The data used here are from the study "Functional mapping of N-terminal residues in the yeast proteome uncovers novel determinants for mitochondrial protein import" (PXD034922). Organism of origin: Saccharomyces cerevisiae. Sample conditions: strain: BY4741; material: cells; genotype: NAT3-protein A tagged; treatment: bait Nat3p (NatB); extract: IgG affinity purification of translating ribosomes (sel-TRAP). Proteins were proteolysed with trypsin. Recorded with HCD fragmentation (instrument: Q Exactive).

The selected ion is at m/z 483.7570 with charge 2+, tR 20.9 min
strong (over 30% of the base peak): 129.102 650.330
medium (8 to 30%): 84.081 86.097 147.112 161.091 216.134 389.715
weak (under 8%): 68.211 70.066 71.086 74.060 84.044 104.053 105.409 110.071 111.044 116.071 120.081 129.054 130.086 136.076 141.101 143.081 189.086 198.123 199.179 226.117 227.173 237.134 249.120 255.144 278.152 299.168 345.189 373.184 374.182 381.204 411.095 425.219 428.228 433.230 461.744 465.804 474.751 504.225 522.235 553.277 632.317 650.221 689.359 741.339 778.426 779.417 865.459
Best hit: TSKPAGFMK
Confidence in the match: near certain
Modifications: none
Molecular formula: C43H71N11O12S
Calculated monoisotopic mass: 965.5004 Da
Precursor mass error: -1.0 ppm
Protein match: Small ribosomal subunit protein uS19 (RPS15, Q01855)
Protein positions: 50-58
Observed mass: 965.499 Da
Specificity: one end was not made by the enzyme
Stretches of unproven order: A5-G6
Peak labels:
70.066,imm(P)
74.060,a1
84.081,imm(K-NH3)
104.053,imm(M)
120.081,imm(F)
129.102,y1-H2O
130.086,y1-NH3
147.112,y1
161.091,a2
189.086,b2
226.117,int PAG
278.152,y2
299.168,b3-H2O
373.184,int PAGF
381.204,y7-NH3^2
389.715,y7^2
425.219,y3
433.230,y8^2
474.751,p-H2O^2
504.225,int PAGFM
553.277,y5
650.330,y6
689.359,b7
778.426,y7
865.459,y8